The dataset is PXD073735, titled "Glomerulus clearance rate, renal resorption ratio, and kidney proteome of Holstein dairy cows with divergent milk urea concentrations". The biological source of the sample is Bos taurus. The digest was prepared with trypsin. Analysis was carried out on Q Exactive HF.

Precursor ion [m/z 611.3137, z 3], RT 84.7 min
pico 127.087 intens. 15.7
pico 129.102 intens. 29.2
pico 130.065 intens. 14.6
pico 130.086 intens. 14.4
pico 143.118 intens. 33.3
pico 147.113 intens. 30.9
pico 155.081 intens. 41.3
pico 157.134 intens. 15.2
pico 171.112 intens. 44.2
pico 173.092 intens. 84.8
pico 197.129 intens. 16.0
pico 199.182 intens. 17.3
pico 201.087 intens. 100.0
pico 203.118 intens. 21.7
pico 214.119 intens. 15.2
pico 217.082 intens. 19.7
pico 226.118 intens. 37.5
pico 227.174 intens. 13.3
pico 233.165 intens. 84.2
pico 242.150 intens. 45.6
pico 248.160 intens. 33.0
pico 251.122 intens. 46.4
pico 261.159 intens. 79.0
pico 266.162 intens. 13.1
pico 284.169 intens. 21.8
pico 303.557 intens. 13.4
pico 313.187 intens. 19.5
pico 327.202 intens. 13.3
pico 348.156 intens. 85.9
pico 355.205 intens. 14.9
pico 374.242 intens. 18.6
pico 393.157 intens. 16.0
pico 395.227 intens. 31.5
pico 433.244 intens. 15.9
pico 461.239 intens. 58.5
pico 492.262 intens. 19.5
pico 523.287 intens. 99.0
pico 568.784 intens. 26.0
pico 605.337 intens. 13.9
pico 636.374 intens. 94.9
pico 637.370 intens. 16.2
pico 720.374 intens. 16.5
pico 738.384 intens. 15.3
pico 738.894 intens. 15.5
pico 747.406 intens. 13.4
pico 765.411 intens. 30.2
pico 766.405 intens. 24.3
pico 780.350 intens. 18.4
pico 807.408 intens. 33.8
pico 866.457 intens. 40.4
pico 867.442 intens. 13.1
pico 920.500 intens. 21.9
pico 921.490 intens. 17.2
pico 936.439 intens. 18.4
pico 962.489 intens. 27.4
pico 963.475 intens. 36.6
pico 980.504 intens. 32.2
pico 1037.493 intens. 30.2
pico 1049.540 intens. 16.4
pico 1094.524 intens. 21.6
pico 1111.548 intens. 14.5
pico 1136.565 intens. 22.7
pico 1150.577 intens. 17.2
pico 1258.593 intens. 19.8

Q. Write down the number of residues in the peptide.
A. 16 residues in total.

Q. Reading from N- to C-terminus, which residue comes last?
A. Lysine, K.

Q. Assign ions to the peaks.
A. 129.102 -> y1-18 | 130.086 -> y1-17 | 143.118 -> LG-28 internal | 147.113 -> y1 | 171.112 -> LG internal | 173.092 -> a2 | 199.182 -> LI-28 internal | 201.087 -> b2 | 227.174 -> LI internal | 233.165 -> FL-28 internal | 242.150 -> LGA internal | 248.160 -> y2 | 261.159 -> FL internal | 348.156 -> b3 | 374.242 -> FLI internal | 393.157 -> FMN internal | 395.227 -> y3 | 433.244 -> a4 | 461.239 -> b4 | 523.287 -> y5 | 636.374 -> y6 | 747.406 -> y7-18 | 765.411 -> y7 | 866.457 -> y8 | 962.489 -> y9-18 | 963.475 -> y9-17 | 980.504 -> y9 | 1094.524 -> y10-17 | 1111.548 -> y10

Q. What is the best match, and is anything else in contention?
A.
1. AEFLIFMNTELGAFTK, probability 99%

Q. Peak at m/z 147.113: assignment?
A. The peak at m/z 147.113 comes from y1, that is, the last residue (K), charge 1+.